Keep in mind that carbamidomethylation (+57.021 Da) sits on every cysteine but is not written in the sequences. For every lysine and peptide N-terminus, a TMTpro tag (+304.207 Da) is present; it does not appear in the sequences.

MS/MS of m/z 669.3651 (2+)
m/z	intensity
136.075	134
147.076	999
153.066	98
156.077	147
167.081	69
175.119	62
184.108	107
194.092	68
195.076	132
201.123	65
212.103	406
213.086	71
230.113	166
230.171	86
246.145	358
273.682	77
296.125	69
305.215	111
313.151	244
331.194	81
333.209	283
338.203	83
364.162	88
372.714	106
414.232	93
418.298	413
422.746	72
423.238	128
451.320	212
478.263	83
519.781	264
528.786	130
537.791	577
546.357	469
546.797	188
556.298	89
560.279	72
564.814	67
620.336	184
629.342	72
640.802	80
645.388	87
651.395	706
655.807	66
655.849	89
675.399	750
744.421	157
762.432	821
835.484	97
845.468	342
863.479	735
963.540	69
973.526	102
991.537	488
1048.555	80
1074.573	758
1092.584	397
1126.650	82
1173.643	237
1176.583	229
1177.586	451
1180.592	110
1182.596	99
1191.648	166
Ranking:
- LQESTQTVQ [high]
Modifications: only the fixed ones
Elemental formula: C50[13C]7H97N13[15N]2O21
Theoretical neutral mass: 1336.7159 Da
Error: -0.2 ppm
Explained intensity: 56%
Backbone bonds with an ion: 8 of 8
Precursor neutral mass: 1336.716 Da
Order not fixed by the main ion series: none
Identified fragments: y1 147.08, internal-TV 201.12, internal-TQ-H2O 212.10, internal-TQ 230.11, y2 246.15, whole tag 305.22, b1 418.30, b2 546.36, b3 675.40, b4-H2O 744.42, b4 762.43, a5 835.48, b5-H2O 845.47, b5 863.48, a6 963.54, b6-H2O 973.53, b6 991.54, b7-H2O 1074.57, b7 1092.58, b8-H2O 1173.64, b8 1191.65

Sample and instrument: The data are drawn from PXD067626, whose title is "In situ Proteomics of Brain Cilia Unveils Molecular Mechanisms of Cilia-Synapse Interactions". This one is from Mus musculus. Sample conditions: extract: streptavidin-enriched biotinylated proteins; fraction: fraction 3. Digestion protease: trypsin. Peptide fragmentation: HCD.